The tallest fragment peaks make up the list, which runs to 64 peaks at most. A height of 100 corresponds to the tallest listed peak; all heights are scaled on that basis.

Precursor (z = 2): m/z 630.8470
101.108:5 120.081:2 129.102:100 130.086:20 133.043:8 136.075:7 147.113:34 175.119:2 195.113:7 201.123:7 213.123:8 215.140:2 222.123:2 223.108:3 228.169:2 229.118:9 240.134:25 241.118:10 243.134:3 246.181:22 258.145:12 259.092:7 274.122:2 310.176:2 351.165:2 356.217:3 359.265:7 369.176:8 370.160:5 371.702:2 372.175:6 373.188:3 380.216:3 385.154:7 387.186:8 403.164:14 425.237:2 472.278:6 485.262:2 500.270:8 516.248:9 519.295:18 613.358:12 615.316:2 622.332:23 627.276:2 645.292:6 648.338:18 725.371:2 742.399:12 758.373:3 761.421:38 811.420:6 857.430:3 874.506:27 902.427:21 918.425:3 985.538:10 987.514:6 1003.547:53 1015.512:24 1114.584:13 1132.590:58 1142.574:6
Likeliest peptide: KEEILEC[Carbamidomethyl]LVK - 0.99
Cleavages seen: 9 of 9; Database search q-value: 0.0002; Source protein: Trigger factor (tig, B9L6X4); Location: 289-298; Residues whose order the peaks leave open: none
Explained peaks:
101.108,a1
129.102,y1-H2O
130.086,y1-NH3
133.043,immonium C(cam)
147.113,y1
215.140,internal EI-CO
228.169,y2-H2O
240.134,b2-H2O
241.118,b2-NH3
243.134,internal EI
246.181,y2
258.145,b2
259.092,internal EE
274.122,internal C[Carbamidomethyl]L
356.217,internal EIL
359.265,y3
369.176,b3-H2O
370.160,b3-NH3
371.702,b6(2+)
372.175,internal EEI
373.188,internal C[Carbamidomethyl]LV
385.154,internal LEC[Carbamidomethyl]-H2O
387.186,b3
403.164,internal LEC[Carbamidomethyl]
472.278,a4
485.262,internal EEIL
500.270,b4
516.248,internal ILEC[Carbamidomethyl]
519.295,y4
613.358,b5
622.332,p-NH3(2+)
648.338,y5
725.371,b6-NH3
742.399,b6
761.421,y6
874.506,y7
902.427,b7
985.538,y8-H2O
987.514,a8
1003.547,y8
1015.512,b8
1114.584,b9
1132.590,y9

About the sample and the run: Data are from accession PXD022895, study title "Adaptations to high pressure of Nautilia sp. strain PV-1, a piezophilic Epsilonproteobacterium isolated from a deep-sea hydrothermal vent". Taxonomy: Nautilia sp. PV-1. Cells lysed in Laemmli buffer with sonication and urea, SDS-PAGE gel bands trypsin-digested, peptides desalted on a precolumn and separated on a 75 µm nano column; label-free spectral counting on Q Exactive HF with nanoelectrospray. The sample: strain: PV-1; material: cells; genome: NZ_CP026530. The protease here was trypsin. Analysis was carried out on Q Exactive HF.